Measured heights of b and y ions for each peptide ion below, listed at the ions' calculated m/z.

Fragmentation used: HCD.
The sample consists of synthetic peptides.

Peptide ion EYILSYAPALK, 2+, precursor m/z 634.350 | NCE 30
147.113 10 y1
260.197 9 y2
293.113 83 b2
331.234 3 y3
406.197 28 b3
428.287 70 y4
499.324 25 y5
519.281 2 b4
606.313 2 b5
662.387 32 y6
749.419 100 y7
862.503 77 y8
975.587 25 y9

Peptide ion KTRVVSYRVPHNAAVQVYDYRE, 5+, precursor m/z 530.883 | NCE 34
148.060 4 y1
304.162 3 y2
373.161 6 y5(2+)
441.926 8 b11(3+)
467.225 55 y3
479.941 57 b12(3+)
495.796 1 b8(2+)
503.620 100 b13(3+)
527.299 84 b14(3+)
545.330 3 b9(2+)
560.322 13 b15(3+)
582.252 37 y4
593.856 1 b10(2+)
603.008 13 b16(3+)
662.386 10 b11(2+)
719.407 3 b12(2+)
745.315 29 y5
754.926 3 b13(2+)
790.444 19 b14(2+)
839.979 16 b15(2+)
844.384 10 y6
904.008 7 b16(2+)

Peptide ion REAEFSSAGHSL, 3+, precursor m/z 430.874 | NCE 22
110.071 3 H immonium
132.102 20 y1
242.629 4 y5(2+)
286.151 12 b2
317.153 5 b5(2+)
329.661 14 y7(2+)
356.193 5 y3
357.188 12 b3
413.214 40 y4
484.251 40 y5
486.231 100 b4
571.283 71 y6
633.299 74 b5
658.315 31 y7
720.331 19 b6
807.363 7 b7

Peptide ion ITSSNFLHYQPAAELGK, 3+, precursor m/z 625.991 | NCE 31
147.113 13 y1
204.134 48 y2
215.139 50 b2
317.218 34 y3
343.198 6 y7(2+)
446.261 14 y4
517.298 11 y5
557.288 23 y10(2+)
588.335 4 y6
613.830 9 y11(2+)
650.314 4 b6
685.388 71 y7
687.364 12 y12(2+)
744.386 15 y13(2+)
787.902 22 y14(2+)
813.446 15 y8
831.418 100 y15(2+)
865.431 2 b16(2+)
881.942 69 y16(2+)
976.510 40 y9
1113.569 45 y10
1226.653 12 y11
1559.749 4 b14

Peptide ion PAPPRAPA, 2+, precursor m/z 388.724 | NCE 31
169.097 25 b2
187.108 10 y2
256.153 2 y5(2+)
258.145 1 y3
304.679 64 y6(2+)
414.246 6 y4
511.299 63 y5
590.341 8 b6
608.352 100 y6
679.389 30 y7

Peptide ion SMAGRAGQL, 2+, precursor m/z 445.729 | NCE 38
132.102 7 y1
219.080 14 b2
260.160 1 y2
503.239 2 b5
601.342 22 y6
631.298 2 b7
672.379 100 y7
759.357 2 b8
803.419 3 y8

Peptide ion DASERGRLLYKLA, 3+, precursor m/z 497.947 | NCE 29
187.071 2 b2
203.139 13 y2
386.688 3 b7(2+)
499.773 3 b9(2+)
545.348 3 y9(2+)
581.304 16 b10(2+)
645.352 100 b11(2+)
653.385 2 y11(2+)
701.894 9 b12(2+)